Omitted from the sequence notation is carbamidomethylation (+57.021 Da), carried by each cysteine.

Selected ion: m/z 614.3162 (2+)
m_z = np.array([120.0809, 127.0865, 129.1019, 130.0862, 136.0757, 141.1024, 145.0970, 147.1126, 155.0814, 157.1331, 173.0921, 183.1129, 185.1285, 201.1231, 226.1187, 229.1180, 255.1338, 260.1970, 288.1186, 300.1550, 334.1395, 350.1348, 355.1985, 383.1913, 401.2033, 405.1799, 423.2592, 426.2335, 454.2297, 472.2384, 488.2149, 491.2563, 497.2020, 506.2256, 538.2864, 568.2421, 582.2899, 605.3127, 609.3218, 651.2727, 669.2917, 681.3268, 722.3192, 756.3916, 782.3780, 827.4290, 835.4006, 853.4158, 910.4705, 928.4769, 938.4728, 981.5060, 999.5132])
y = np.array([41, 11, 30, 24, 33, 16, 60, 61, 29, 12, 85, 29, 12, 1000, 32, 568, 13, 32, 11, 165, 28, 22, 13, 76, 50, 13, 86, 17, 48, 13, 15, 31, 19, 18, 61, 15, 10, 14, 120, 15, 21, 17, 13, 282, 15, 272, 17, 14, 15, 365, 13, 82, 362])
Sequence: DLATAFADYLK (uncertain, 50%); else DIATAFADYLK (uncertain, 50%)
Assignments, assuming the first: a2 at 201.12; b2 at 229.12; y8 at 928.48; y9 at 999.51; y6 at 756.39; y7 at 827.43; b3 at 300.16; y5 at 609.32; y3 at 423.26; int AT at 173.09; y9-H2O at 981.51; b4-H2O at 383.19; y1 at 147.11; y4 at 538.29; int AT-CO at 145.10; b4 at 401.20; b5-H2O at 454.23; immonium F at 120.08; immonium Y at 136.08; y2 at 260.20; y9-H2O 2+ at 491.26; y1-H2O at 129.10; int AT-H2O at 155.08; int FAD at 334.14; y1-NH3 at 130.09; int ADY at 350.13; int FADY at 497.20; y8-H2O at 910.47; precursor-H2O 2+ at 605.31; b5 at 472.24; int LA at 185.13; int LA-CO at 157.13

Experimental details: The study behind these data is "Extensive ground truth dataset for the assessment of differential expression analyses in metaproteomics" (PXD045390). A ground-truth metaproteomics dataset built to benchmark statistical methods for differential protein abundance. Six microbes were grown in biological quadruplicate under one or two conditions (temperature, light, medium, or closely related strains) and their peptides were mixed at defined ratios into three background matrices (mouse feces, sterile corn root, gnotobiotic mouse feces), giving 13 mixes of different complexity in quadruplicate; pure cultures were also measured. Proteolysis: trypsin. MS2 spectra: HCD, acquired on Orbitrap Exploris 480.